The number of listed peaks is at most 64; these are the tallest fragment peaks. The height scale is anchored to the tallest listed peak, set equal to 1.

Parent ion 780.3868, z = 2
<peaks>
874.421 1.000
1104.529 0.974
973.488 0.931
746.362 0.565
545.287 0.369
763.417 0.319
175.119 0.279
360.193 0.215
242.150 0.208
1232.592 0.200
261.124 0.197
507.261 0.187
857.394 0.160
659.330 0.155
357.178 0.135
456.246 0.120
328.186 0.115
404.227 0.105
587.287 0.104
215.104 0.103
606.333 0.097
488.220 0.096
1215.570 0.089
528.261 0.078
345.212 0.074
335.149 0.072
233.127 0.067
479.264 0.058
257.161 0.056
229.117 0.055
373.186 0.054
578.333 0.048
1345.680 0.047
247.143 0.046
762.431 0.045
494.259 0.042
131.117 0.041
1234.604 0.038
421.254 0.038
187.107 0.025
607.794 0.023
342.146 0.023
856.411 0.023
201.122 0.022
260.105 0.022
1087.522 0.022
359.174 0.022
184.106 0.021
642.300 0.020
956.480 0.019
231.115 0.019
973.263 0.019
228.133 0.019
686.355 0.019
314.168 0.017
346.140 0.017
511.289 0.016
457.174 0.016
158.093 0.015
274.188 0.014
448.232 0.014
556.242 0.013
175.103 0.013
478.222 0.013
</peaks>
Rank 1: VDLQMVQSNPIC[Carbamidomethyl]R
Confidence in the match: 0.99
PTMs: carbamidomethylation on C12 | Molecular formula: C64H110N20O21S2 | Backbone bonds with an ion: 11 of 12 | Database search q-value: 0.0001 | Protein match: phenylalanine--tRNA ligase (LOC113496381, A0A7E5VSX5) | Position in protein: 476-488
Explained peaks: 175.119: y1; 335.149: y2; 448.232: y3; 545.287: y4; 659.330: y5; 746.362: y6; 874.421: y7; 973.488: y8; 1104.529: y9; 1232.592: y10; 1345.680: y11; 215.104: b2; 328.186: b3; 456.246: b4; 587.287: b5; 686.355: b6; 158.093: y1-NH3; 528.261: y4-NH3; 642.300: y5-NH3; 856.411: y7-H2O; 857.394: y7-NH3; 1215.570: y10-NH3; 607.794: y10-H2O^2+; 187.107: a2; 201.122: internal DL-CO; 228.133: internal VQ; 229.117: internal DL; 231.115: internal MV; 242.150: internal LQ; 260.105: internal QM; 357.178: internal DLQ; 359.174: internal QMV; 488.220: internal DLQM

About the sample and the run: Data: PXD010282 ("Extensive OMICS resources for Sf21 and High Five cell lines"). The study covers Spodoptera frugiperda and Trichoplusia ni. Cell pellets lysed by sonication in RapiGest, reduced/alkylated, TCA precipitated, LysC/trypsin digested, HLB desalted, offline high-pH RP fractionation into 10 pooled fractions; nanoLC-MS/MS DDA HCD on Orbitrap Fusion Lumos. Sample details: strain: High Five; material: cells; extract: tryptic peptides, high pH reversed-phase prefractionated; method: MaxQuant Andromeda peak list, HCD FTMS. The enzyme used for digestion was trypsin. These are deconvoluted peaks, so an ion of higher charge, the precursor included, can appear at its 1+ m/z.